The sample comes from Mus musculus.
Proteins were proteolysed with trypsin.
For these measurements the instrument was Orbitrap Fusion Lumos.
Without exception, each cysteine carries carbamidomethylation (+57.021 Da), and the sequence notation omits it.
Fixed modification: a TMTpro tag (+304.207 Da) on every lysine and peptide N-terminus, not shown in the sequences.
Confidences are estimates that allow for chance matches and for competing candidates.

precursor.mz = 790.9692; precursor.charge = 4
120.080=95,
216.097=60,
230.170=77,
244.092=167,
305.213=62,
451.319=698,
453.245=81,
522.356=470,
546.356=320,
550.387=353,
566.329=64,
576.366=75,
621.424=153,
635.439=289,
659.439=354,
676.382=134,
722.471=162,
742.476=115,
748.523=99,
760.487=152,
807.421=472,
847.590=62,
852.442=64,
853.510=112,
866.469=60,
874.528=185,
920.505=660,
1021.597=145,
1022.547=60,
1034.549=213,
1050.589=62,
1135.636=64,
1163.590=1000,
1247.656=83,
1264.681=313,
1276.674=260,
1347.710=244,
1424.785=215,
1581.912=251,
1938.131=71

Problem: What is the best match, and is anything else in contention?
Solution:
* AGLITNFNEPINQIATQIAVLIAK, probability 0.99

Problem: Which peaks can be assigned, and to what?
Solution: immonium F (120.080), int(TN) (216.097), int(NE) (244.092), cleaved tag (305.213), y1 (451.319), int(PINQ) (453.245), y2 (522.356), b3 (546.356), int(PINQI) (566.329), y3 (635.439), b4 (659.439), b5-H2O (742.476), y4 (748.523), b5 (760.487), y5 (847.590), b6 (874.528), b7 (1021.597), b8 (1135.636), b9-NH3 (1247.656), b9 (1264.681)
Looks chimeric with: LEEMINELAVAMTAVK, 3+, precursor 790.78. Ions: y2 (550.387), y3 (621.424), b3 (676.382), y4 (722.471), b4 (807.421), y5 (853.510), b5 (920.505), b6 (1034.549), b7 (1163.590), b8 (1276.674), b9 (1347.710)